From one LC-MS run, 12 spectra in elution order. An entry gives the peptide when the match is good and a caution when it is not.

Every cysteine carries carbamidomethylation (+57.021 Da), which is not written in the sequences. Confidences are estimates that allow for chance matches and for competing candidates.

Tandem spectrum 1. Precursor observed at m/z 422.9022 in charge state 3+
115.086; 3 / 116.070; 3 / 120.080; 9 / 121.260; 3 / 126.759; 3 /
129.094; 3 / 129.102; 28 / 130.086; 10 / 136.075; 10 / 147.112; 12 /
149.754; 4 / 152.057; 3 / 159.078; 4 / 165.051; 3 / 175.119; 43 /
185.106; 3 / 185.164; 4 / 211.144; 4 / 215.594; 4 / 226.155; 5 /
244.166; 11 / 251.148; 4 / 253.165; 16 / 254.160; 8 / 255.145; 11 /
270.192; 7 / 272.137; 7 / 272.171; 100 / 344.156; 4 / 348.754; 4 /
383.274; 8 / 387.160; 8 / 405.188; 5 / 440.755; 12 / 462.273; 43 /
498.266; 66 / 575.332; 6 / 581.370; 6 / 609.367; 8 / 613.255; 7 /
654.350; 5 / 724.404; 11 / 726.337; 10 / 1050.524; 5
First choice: IRLPEDRDPR
P(correct): 95%
Close rivals: nothing close
Calculated mass: 1265.6840 Da
Explained peaks:
175.119	y1
272.171	y2
270.192	b2
383.274	b3
609.367	b5
724.404	b6
440.755	b7^2+
498.266	b8^2+
254.160	y2-H2O
255.145	y2-NH3
253.165	b2-NH3
211.144	int(LP)
272.137	int(DR)
387.160	int(DRD)
613.255	int(PEDRD)

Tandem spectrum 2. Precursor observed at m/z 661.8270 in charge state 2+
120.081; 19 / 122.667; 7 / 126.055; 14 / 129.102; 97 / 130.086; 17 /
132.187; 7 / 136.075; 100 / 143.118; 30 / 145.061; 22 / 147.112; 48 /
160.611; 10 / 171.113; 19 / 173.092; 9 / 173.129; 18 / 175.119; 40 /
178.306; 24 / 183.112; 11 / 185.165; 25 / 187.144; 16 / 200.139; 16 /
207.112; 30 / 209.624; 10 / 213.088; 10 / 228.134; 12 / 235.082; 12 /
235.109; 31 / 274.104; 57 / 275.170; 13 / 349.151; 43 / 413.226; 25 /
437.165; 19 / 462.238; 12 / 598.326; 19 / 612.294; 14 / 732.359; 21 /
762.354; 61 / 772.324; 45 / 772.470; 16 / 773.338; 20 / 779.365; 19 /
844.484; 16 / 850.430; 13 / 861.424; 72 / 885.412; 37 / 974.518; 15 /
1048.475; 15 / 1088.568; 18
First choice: YANIVAYDHTR
P(correct): 85%
Close rivals: something unlisted - 15%
Calculated mass: 1321.6415 Da
Explained peaks:
175.119	y1
413.226	y3
762.354	y6
861.424	y7
974.518	y8
235.109	b2
349.151	b3
462.238	b4
207.112	a2
136.075	Y immonium

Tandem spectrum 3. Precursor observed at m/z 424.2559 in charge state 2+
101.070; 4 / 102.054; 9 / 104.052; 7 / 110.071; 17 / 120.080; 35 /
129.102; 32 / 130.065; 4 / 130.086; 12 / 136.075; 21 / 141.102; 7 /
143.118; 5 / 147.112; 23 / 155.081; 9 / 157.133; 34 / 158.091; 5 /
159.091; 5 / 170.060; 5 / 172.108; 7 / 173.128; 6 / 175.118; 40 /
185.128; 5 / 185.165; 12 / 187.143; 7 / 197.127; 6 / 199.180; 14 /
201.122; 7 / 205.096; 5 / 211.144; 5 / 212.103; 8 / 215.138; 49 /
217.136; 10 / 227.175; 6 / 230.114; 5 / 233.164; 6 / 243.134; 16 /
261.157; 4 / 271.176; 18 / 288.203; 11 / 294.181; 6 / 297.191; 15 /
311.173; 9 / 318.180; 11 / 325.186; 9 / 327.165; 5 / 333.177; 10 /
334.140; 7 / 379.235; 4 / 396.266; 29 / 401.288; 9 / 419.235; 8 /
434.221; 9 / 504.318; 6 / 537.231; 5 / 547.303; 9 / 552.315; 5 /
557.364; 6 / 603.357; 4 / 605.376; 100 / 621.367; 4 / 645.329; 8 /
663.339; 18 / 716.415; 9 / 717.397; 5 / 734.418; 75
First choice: LEGFILR
P(correct): 25%
Close rivals: IEGFLLR - 25%; IEGFLIR - 25%; something unlisted - 25%
These differ only by I and L, which have the same mass.
Explained peaks for the first candidate:
175.118	y1
288.203	y2
401.288	y3
605.376	y5
734.418	y6
243.134	b2
158.091	y1-NH3
271.176	y2-NH3
716.415	y6-H2O
717.397	y6-NH3
215.138	a2
199.180	int(IL-CO)
205.096	int(GF)
227.175	int(IL)
233.164	int(FI-CO)
261.157	int(FI)
318.180	int(GFI)
334.140	int(EGF)
102.054	E immonium
120.080	F immonium

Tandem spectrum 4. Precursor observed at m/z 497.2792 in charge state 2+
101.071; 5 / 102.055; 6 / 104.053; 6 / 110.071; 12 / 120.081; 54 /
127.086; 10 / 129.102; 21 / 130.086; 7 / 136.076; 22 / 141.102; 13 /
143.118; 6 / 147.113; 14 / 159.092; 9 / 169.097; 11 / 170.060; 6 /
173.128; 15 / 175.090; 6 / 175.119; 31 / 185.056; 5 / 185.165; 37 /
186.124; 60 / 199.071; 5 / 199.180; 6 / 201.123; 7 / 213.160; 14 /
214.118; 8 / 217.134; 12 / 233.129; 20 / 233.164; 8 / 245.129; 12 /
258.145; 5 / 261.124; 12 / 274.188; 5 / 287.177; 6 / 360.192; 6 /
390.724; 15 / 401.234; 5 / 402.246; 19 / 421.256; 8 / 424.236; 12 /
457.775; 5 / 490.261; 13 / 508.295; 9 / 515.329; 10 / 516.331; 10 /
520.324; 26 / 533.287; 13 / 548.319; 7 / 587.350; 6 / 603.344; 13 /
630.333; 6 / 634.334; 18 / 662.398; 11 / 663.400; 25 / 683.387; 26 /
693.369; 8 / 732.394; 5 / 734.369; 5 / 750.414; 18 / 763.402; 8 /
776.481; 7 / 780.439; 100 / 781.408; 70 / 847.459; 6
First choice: NVPYVFVR
P(correct): 85%
Close rivals: something unlisted - 15%
Calculated mass: 992.5444 Da
Explained peaks:
175.119	y1
274.188	y2
421.256	y3
520.324	y4
683.387	y5
780.439	y6
390.724	y6^2+
214.118	b2
186.124	a2
360.192	int(VPY)
120.081	F immonium
136.076	Y immonium

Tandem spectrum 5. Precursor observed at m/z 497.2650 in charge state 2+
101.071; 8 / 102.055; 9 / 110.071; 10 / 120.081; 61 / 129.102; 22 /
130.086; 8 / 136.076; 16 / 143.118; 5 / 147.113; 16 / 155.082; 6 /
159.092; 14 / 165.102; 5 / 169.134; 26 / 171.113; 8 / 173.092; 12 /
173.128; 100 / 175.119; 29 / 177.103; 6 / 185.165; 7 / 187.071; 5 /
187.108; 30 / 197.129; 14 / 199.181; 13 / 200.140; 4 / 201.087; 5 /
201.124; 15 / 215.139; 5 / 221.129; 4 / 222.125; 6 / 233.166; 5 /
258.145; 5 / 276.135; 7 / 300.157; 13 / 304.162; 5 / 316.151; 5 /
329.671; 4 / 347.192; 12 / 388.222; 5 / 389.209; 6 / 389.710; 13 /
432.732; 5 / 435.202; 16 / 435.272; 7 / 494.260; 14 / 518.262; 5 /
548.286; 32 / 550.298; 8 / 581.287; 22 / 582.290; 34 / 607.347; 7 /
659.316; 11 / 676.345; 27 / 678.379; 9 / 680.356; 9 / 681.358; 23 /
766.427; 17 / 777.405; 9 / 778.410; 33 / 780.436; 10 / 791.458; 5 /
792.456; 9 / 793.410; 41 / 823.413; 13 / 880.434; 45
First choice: LGFQIMER
P(correct): 99%
Close rivals: nothing close
Calculated mass: 992.5113 Da
Explained peaks:
175.119	y1
304.162	y2
435.202	y3
548.286	y4
676.345	y5
823.413	y6
880.434	y7
171.113	b2
659.316	y5-NH3
329.671	y5-H2O^2+
143.118	a2
101.071	Q immonium
102.055	E immonium
120.081	F immonium

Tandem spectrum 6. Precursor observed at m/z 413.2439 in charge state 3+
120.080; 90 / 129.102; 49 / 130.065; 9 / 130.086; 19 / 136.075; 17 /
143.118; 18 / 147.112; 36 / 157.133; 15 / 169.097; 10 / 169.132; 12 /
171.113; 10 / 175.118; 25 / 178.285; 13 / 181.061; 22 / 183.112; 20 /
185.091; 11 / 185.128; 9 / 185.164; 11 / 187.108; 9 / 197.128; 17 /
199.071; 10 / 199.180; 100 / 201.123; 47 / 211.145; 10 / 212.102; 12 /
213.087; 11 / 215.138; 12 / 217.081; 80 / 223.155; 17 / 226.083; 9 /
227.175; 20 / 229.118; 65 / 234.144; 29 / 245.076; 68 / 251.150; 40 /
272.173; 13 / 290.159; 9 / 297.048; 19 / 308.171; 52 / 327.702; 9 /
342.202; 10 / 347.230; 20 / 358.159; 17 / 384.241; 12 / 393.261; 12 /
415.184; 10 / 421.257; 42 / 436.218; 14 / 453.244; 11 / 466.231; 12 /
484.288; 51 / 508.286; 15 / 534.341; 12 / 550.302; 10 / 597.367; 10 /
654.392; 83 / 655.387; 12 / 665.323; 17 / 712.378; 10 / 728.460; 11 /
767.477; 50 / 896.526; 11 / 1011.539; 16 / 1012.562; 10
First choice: unknown

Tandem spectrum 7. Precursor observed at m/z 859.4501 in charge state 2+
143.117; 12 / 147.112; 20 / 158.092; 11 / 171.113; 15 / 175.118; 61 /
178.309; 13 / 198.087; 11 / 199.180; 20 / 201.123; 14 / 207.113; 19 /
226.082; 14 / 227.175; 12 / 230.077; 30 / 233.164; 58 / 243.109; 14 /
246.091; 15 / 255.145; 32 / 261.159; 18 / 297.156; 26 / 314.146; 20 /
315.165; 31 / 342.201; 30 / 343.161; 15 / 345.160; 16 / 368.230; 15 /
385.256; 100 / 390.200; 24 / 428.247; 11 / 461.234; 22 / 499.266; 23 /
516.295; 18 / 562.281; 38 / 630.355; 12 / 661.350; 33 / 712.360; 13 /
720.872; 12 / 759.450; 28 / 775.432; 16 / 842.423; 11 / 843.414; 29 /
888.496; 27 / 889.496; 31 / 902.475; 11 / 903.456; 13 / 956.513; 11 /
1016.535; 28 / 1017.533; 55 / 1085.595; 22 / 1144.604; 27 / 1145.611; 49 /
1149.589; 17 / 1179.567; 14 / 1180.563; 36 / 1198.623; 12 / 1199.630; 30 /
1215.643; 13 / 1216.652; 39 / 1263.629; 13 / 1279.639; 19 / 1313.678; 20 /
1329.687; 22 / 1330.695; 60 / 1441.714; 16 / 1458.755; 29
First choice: FIQNAQQEFNIPIR
P(correct): 90%
Close rivals: nothing close
Calculated mass: 1716.8948 Da
Explained peaks:
175.118	y1
385.256	y3
759.450	y6
888.496	y7
1144.604	y9
1215.643	y10
1329.687	y11
261.159	b2
158.092	y1-NH3
368.230	y3-NH3
1198.623	y10-NH3
720.872	y12-NH3^2+
233.164	a2
314.146	int(QNA)

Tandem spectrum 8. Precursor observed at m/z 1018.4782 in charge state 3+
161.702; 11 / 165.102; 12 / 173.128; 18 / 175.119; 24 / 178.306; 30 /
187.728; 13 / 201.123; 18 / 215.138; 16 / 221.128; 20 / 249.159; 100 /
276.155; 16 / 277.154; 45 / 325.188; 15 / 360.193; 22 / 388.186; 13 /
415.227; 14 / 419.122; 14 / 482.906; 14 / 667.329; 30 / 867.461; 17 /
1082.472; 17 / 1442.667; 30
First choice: no reliable match

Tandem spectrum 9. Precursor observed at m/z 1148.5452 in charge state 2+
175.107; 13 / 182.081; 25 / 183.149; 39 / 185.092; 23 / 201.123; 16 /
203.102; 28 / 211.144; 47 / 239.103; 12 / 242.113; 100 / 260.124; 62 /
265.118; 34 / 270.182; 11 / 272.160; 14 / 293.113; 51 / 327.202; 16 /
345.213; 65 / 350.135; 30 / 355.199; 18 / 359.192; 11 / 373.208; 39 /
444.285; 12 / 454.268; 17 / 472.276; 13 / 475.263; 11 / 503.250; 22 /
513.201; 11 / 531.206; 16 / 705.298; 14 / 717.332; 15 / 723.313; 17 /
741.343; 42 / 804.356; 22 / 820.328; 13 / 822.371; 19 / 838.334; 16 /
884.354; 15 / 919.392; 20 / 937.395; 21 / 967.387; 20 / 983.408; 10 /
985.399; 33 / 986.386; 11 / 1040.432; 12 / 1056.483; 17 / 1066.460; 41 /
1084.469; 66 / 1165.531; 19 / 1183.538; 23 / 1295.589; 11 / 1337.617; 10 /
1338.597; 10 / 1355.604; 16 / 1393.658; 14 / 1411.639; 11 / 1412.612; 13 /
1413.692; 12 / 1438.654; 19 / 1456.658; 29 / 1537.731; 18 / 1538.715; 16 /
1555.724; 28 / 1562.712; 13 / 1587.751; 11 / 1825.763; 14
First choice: none found

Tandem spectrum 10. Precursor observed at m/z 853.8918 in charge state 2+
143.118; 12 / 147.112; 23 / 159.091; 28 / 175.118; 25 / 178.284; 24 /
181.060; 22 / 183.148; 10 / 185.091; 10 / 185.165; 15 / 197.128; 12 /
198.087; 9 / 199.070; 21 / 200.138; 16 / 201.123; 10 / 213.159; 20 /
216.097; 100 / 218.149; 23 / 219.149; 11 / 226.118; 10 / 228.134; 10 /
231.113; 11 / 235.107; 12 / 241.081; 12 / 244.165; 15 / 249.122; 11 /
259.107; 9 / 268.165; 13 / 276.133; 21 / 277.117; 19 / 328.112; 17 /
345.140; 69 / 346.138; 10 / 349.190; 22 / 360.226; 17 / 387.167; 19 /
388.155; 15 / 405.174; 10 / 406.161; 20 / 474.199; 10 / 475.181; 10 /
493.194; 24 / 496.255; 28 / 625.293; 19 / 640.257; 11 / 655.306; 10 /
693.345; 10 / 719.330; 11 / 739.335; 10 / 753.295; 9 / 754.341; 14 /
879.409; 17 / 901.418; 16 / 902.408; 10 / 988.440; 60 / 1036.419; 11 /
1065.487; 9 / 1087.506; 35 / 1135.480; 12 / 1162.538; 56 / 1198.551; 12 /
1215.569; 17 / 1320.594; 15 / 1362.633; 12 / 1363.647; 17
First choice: no peptide assigned

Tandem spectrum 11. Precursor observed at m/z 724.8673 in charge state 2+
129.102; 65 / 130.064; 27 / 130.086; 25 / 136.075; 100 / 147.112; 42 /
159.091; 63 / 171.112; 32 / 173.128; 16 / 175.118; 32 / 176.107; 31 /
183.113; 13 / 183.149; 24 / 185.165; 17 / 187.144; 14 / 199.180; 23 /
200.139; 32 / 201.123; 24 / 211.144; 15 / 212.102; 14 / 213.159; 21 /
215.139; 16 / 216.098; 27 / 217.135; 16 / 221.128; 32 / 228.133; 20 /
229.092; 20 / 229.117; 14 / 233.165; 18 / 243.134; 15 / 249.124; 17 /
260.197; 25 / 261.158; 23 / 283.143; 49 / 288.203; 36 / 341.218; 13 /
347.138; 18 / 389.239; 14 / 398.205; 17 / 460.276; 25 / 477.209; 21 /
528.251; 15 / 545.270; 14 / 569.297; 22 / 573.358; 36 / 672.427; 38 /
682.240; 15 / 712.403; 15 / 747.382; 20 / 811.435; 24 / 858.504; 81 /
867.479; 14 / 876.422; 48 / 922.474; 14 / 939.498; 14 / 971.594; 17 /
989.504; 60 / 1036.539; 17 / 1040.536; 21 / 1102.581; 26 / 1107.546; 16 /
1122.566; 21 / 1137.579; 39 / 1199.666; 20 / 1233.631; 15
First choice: QSMILEMVNDLR
P(correct): 90%
Close rivals: nothing close
Calculated mass: 1447.7163 Da
Explained peaks:
175.118	y1
288.203	y2
747.382	y6
876.422	y7
989.504	y8
1102.581	y9
1233.631	y10
216.098	b2
347.138	b3
Another precursor seems to contribute: FTNNIWVLAELK, 2+, precursor 724.40. Ions: y1 147.112, b2 249.124, y2 260.197, y3 389.239, y4 460.276, b4 477.209, y5 573.358, y6 672.427, y7 858.504, y8 971.594

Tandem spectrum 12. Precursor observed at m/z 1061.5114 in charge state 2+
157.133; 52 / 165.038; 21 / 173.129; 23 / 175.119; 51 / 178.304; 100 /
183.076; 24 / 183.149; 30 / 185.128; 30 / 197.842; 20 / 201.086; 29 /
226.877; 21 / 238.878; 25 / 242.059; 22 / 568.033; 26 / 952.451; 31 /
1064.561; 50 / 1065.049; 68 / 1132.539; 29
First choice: no confident match

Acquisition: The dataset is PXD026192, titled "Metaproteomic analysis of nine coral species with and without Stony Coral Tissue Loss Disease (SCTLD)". Coral skeleton with tissue was lysed in 5% SDS by brushing and tip sonication, then reduced (DTT), alkylated (CAA) and trypsin-digested on micro S-traps; label-free bottom-up LC-MS/MS on an Orbitrap Fusion Lumos. Sample details: organism: Dichocoenia stokesii; material: coral nubbin (tissue with skeleton). The digest was prepared with trypsin. Acquisition instrument: Orbitrap Fusion Lumos.